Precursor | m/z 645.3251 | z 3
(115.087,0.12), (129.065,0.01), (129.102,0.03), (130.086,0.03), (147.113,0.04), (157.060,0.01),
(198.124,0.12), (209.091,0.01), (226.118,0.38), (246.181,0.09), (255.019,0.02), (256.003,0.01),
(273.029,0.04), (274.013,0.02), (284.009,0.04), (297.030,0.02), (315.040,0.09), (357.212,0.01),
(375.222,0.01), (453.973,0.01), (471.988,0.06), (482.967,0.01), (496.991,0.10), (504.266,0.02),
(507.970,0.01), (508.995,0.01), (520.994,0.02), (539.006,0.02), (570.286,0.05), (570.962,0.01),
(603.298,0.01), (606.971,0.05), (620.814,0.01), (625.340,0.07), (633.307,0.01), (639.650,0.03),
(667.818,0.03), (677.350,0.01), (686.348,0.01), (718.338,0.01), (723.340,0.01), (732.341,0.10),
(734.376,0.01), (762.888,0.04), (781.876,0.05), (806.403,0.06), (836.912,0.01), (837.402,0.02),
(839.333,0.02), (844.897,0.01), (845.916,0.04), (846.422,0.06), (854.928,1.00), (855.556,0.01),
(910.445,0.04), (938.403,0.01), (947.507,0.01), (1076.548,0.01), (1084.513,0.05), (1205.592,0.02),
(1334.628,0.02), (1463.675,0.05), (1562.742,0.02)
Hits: {"PQPSGNLRPPQEEEEVK": "99%"}
Chemical formula: C82H132N24O30; Precursor error: -0.3 ppm; Explained intensity: 67%; Stretches of unproven order: P1-Q2, P10-E12
Labelled peaks: 129.102 -> y1-H2O, 130.086 -> y1-NH3, 147.113 -> y1, 198.124 -> a2, 209.091 -> b2-NH3, 226.118 -> b2, 246.181 -> y2, 357.212 -> y3-H2O, 375.222 -> y3, 504.266 -> y4, 570.286 -> y15³⁺, 620.814 -> y10²⁺, 625.340 -> int. PSGNLR, 633.307 -> y5, 639.650 -> parent-NH3³⁺, 677.350 -> y11²⁺, 734.376 -> y12²⁺, 762.888 -> y13²⁺, 806.403 -> y14²⁺, 844.897 -> b15²⁺, 845.916 -> y15-H2O²⁺, 846.422 -> y15-NH3²⁺, 854.928 -> y15²⁺, 910.445 -> y16-NH3²⁺, 947.507 -> b9, 1084.513 -> y9

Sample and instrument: Derived from Homo sapiens. Frag. method: HCD.